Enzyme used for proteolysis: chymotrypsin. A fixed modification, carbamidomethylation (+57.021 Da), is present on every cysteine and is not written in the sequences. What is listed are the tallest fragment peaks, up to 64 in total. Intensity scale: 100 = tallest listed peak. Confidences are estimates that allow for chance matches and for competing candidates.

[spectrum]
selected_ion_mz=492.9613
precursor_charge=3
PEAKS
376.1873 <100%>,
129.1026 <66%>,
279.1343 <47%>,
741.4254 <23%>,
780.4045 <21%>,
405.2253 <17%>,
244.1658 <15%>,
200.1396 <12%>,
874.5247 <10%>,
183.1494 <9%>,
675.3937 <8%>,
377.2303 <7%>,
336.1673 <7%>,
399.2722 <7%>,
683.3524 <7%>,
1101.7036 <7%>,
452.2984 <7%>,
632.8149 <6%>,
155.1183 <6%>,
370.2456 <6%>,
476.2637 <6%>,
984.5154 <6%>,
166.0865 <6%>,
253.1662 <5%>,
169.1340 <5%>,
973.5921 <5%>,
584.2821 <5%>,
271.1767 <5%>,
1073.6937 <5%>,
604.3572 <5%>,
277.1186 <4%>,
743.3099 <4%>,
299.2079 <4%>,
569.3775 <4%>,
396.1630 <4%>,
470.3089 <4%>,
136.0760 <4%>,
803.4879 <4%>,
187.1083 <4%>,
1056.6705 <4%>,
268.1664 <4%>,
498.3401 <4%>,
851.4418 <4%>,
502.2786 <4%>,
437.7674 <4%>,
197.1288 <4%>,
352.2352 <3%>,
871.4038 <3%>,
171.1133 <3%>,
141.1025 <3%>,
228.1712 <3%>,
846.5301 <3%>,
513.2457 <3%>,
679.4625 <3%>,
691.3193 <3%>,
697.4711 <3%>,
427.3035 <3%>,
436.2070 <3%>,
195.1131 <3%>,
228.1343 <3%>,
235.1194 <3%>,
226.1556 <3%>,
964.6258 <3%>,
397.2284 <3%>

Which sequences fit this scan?
  KVAKAKAPVAHPPY (near certain)

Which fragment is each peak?
- 136.0760: imm(Y)
- 141.1025: b3-H2O++
- 169.1340: PV-CO internal
- 171.1133: VA internal
- 195.1131: PP internal
- 197.1288: PV internal
- 200.1396: AK internal
- 228.1712: b2+
- 235.1194: HP internal
- 268.1664: APV internal
- 271.1767: AKA internal
- 279.1343: y2+
- 299.2079: b3+
- 370.2456: VAKA internal
- 376.1873: y3+
- 399.2722: AKAK internal
- 405.2253: PVAH internal
- 427.3035: b4+
- 498.3401: b5+
- 502.2786: PVAHP internal
- 513.2457: y4+
- 584.2821: y5+
- 679.4625: b7-H2O+
- 683.3524: y6+
- 697.4711: b7+
- 780.4045: y7+
- 851.4418: y8+
- 964.6258: b10+

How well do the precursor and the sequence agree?
theoretical_mz=492.9610; error=+0.5 ppm.

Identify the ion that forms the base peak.
The annotation at m/z 376.1873 is y3+, which stands for the last 3 residues (PPY), charge 1+.